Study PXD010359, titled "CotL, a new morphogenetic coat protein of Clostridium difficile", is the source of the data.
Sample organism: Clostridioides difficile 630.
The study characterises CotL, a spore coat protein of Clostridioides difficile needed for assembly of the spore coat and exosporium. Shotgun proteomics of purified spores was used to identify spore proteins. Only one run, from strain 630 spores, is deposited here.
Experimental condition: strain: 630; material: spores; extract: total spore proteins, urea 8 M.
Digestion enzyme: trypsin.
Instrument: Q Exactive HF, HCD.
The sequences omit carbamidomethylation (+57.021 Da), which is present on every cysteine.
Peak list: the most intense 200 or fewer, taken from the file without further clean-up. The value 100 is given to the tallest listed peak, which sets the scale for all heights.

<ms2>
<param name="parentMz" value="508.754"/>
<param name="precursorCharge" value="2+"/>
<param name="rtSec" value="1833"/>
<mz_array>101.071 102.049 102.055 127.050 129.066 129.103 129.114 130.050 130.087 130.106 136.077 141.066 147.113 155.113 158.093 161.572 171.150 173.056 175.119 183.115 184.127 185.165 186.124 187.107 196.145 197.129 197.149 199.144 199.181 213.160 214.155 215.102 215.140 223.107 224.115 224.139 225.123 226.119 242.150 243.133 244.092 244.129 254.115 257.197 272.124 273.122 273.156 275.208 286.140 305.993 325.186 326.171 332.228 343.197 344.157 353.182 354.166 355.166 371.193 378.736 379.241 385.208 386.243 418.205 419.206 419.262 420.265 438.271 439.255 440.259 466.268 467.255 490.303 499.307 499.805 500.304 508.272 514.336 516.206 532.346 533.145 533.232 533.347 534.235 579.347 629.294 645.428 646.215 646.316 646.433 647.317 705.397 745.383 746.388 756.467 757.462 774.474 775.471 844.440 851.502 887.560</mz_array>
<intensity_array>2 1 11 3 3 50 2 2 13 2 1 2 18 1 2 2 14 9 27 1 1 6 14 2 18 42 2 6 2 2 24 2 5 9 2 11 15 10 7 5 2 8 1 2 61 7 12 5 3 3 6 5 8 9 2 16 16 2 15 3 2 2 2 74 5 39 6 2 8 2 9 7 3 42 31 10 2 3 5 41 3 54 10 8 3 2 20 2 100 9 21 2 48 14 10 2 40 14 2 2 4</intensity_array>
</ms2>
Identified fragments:
175.119	y1 +R
418.205	y4 +GAD
533.232	y5 +N(+0.98)
646.316	y6 +I
745.383	y7 +V
173.056	b2 +GD
272.124	b3 +V
371.193	b4 +V
158.093	y1-NH3
273.122	y2-NH3
344.157	y3-NH3
516.206	y5-NH3
629.294	y6-NH3
254.115	b3-H2O
353.182	b4-H2O
466.268	b5-H2O
244.129	a3
343.197	a4
101.071	internal-GA-CO
129.066	internal-GA
171.150	internal-VV-CO
185.165	internal-VI-CO
187.107	internal-DV-CO
199.144	internal-VV
213.160	internal-VI
215.102	internal-DV
244.092	internal-N(+0.98)GA
286.140	internal-IN(+0.98)G
385.208	internal-VIN(+0.98)G
129.114	imm R
419.206	y4 M+1
534.235	y5 M+1
647.317	y6 M+1
746.388	y7 M+1
Best candidate: GDVVIN(+0.98)GADR
P(correct): 0.99
PTMs: deamidation on N6 | Calculated mass: 1015.4934 Da | Share of listed intensity explained: 45% | Backbone bonds with an ion: 6 of 9 | Protein: Phage-related cell wall hydrolase (Endolysin) (CD630_18980, Q187L1) | Protein's organism: Clostridioides difficile | Observed mass: 1015.493 Da